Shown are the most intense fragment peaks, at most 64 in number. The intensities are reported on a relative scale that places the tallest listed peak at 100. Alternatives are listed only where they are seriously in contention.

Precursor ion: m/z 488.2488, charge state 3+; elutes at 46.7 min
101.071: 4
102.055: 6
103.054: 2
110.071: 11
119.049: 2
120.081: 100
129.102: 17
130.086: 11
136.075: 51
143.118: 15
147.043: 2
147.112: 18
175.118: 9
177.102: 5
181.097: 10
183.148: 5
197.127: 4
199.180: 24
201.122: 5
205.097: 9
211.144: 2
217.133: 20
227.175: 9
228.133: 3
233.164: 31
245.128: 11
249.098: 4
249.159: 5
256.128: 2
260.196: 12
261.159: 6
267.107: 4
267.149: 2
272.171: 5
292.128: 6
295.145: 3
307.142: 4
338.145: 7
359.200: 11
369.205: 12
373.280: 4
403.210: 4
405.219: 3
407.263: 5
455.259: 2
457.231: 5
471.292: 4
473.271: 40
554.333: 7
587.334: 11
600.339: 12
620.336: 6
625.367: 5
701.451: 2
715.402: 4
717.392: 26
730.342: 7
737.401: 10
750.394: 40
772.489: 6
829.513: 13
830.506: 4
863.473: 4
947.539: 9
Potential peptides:
- EHAIGSNEAFFLK (prob. 0.99)
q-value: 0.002; Observed mass: 1461.725 Da
Ion assignments:
101.071: 4 <unknown>
102.055: 6 <a1>
103.054: 2 <unknown>
110.071: 11 <imm(H)>
119.049: 2 <unknown>
120.081: 100 <imm(F)>
129.102: 17 <y1-H2O>
130.086: 11 <y1-NH3>
136.075: 51 <unknown>
143.118: 15 <unknown>
147.043: 2 <unknown>
147.112: 18 <y1>
175.118: 9 <unknown>
177.102: 5 <unknown>
181.097: 10 <unknown>
183.148: 5 <unknown>
197.127: 4 <unknown>
199.180: 24 <unknown>
201.122: 5 <unknown>
205.097: 9 <unknown>
211.144: 2 <unknown>
217.133: 20 <unknown>
227.175: 9 <unknown>
228.133: 3 <unknown>
233.164: 31 <unknown>
245.128: 11 <unknown>
249.098: 4 <b2-H2O>
249.159: 5 <unknown>
256.128: 2 <unknown>
260.196: 12 <y2>
261.159: 6 <unknown>
267.107: 4 <b2>
267.149: 2 <unknown>
272.171: 5 <unknown>
292.128: 6 <unknown>
295.145: 3 <unknown>
307.142: 4 <unknown>
338.145: 7 <b3>
359.200: 11 <unknown>
369.205: 12 <unknown>
373.280: 4 <unknown>
403.210: 4 <unknown>
405.219: 3 <unknown>
407.263: 5 <y3>
455.259: 2 <unknown>
457.231: 5 <unknown>
471.292: 4 <unknown>
473.271: 40 <unknown>
554.333: 7 <y4>
587.334: 11 <unknown>
600.339: 12 <unknown>
620.336: 6 <unknown>
625.367: 5 <y5>
701.451: 2 <unknown>
715.402: 4 <unknown>
717.392: 26 <unknown>
730.342: 7 <unknown>
737.401: 10 <unknown>
750.394: 40 <unknown>
772.489: 6 <unknown>
829.513: 13 <unknown>
830.506: 4 <unknown>
863.473: 4 <unknown>
947.539: 9 <unknown>

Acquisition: Digestion of the proteins employed trypsin. The measurements used Q Exactive as the mass spectrometer and HCD for fragmentation.